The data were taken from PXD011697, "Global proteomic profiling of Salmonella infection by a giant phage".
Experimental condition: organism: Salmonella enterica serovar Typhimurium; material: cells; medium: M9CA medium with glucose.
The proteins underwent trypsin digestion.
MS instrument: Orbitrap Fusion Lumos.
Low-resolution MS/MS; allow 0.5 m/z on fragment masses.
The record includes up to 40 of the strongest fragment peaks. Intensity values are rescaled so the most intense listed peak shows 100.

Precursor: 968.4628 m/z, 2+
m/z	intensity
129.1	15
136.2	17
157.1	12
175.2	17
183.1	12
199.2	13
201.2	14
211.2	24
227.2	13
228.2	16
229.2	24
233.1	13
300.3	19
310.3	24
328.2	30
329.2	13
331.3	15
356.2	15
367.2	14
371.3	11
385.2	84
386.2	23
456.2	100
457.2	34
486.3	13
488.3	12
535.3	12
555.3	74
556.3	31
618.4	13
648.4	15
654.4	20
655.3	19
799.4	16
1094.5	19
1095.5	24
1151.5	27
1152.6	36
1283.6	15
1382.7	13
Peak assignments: y1-18 at 129.1 | Imm-Y at 136.2 | a2 at 201.2 | b2 at 229.2 | a3 at 300.3 | b3-18 at 310.3 | b3 at 328.2 | b4-18 at 367.2 | b4 at 385.2 | b4 iso1 at 386.2 | b5 at 456.2 | b5 iso1 at 457.2 | y5 at 535.3 | b6 at 555.3 | b6 iso1 at 556.3 | y6 at 648.4 | b7 at 654.4 | y10 at 1094.5 | y11 at 1151.5
Putative peptide: [Delta:H(2)C(2)]-DSVGAVVMGPYADLAEGMK (90%)
Modified residues: an acetaldehyde adduct on the N-terminus
Calculated monoisotopic mass: 1934.9118 Da
Mass error: -0.4 ppm
Cleavages seen: 10 of 18
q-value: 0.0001
Stretches of unproven order: D1-S2, P10-D13, A15-K19